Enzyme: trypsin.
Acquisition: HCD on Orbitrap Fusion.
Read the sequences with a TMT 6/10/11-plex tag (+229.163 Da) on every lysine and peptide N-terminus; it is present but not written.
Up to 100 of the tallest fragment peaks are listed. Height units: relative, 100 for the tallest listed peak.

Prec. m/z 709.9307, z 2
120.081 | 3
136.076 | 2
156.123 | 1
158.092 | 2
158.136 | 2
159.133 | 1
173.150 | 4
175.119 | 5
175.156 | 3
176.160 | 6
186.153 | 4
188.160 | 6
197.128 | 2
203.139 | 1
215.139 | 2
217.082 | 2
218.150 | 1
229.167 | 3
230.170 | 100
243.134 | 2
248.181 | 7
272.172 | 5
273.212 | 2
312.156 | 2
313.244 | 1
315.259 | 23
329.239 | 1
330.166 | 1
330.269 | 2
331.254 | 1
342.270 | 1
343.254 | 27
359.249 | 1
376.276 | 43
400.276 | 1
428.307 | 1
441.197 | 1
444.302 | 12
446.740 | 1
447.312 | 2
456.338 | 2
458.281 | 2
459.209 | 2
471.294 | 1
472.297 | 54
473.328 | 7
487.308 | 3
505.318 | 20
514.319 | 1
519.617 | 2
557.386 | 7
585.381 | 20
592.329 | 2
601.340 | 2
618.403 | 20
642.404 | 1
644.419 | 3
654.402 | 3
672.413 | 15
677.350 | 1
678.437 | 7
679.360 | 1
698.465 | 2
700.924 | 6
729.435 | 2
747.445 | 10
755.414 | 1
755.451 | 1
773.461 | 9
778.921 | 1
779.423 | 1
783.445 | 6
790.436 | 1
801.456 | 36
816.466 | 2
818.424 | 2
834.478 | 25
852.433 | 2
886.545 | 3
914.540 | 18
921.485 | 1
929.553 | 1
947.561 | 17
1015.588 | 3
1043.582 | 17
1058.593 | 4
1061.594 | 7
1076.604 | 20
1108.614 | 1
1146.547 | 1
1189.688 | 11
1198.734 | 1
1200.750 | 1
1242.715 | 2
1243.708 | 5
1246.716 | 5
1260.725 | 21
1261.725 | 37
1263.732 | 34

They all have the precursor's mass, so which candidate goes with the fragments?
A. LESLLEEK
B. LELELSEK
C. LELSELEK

Select C (LELSELEK). Matching the b and y ions to the spectrum gives 10 for A, 10 for B and 14 for C.

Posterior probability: 99%
Explained peaks: 215.139 [internal EL-CO] | 217.082 [internal SE] | 230.170 [tag ion] | 243.134 [internal EL] | 312.156 [internal ELS-H2O] | 315.259 [a1] | 330.166 [internal ELS] | 343.254 [b1] | 359.249 [y1-NH3] | 376.276 [y1] | 444.302 [a2] | 459.209 [internal ELSE] | 472.297 [b2] | 487.308 [y2-H2O] | 505.318 [y2] | 557.386 [a3] | 585.381 [b3] | 618.403 [y3] | 644.419 [a4] | 654.402 [b4-H2O] | 672.413 [b4] | 700.924 [p-H2O(2+)] | 729.435 [y4-H2O] | 747.445 [y4] | 773.461 [a5] | 783.445 [b5-H2O] | 801.456 [b5] | 816.466 [y5-H2O] | 834.478 [y5] | 886.545 [a6] | 914.540 [b6] | 929.553 [y6-H2O] | 947.561 [y6] | 1015.588 [a7] | 1043.582 [b7] | 1058.593 [y7-H2O] | 1076.604 [y7]